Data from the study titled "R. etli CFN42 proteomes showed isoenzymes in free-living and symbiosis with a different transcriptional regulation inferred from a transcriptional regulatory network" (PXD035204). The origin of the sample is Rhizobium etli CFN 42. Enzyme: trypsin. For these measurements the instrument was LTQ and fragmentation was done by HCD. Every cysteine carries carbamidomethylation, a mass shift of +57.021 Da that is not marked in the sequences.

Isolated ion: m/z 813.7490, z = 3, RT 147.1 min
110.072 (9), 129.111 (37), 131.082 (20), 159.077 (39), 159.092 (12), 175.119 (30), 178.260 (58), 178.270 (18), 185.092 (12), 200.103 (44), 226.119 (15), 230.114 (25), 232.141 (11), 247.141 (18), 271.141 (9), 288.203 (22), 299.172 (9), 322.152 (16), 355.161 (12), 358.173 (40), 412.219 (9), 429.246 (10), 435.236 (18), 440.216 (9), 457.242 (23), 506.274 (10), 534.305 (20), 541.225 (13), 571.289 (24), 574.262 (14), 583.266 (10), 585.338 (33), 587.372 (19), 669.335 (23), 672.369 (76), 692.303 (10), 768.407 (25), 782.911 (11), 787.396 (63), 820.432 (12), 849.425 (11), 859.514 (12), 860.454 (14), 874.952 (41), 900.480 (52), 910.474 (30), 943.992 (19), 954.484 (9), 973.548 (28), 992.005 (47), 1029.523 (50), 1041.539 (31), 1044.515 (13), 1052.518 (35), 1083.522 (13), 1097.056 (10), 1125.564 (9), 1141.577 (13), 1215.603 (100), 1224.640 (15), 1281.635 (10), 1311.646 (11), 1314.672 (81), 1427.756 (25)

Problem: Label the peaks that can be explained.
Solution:
175.119  y1 +R
288.203  y2 +I
585.338  y5 +PAE
672.369  y6 +S
787.396  y7 +D
900.480  y8 +L
1029.523  y9 +E
1215.603  y10 +W
1314.672  y11 +V
1427.756  y12 +I
782.911  y13^2+ +H
874.952  y15^2+ +PS
910.474  y16^2+ +A
992.005  y17^2+ +Y
1041.539  y18^2+ +V
159.077  b2 +SA
230.114  b3 +A
358.173  b4 +Q
457.242  b5 +V
1125.564  b11
1224.640  b12 +V
1097.056  y19-NH3^2+
440.216  b5-NH3
131.082  a2
429.246  a5
185.092  int PS
200.103  int AQ
271.141  int AAQ
299.172  int AQV
322.152  int PSH
435.236  int PSHI
534.305  int PSHIV
110.072  immonium H
159.092  immonium W

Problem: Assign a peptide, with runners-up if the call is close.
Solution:
  SAAQVYAPSHIVWELDSPAEIR [near certain, 99%]

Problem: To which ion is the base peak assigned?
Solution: m/z 1215.603 is y10: the last 10 residues (WELDSPAEIR), charge 1+.

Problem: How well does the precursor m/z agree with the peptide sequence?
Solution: Expected m/z 813.7483; deviation +0.9 ppm.

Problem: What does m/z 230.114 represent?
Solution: The peak at m/z 230.114 is the ion b3, which here means the first 3 residues (SAA), charge 1+.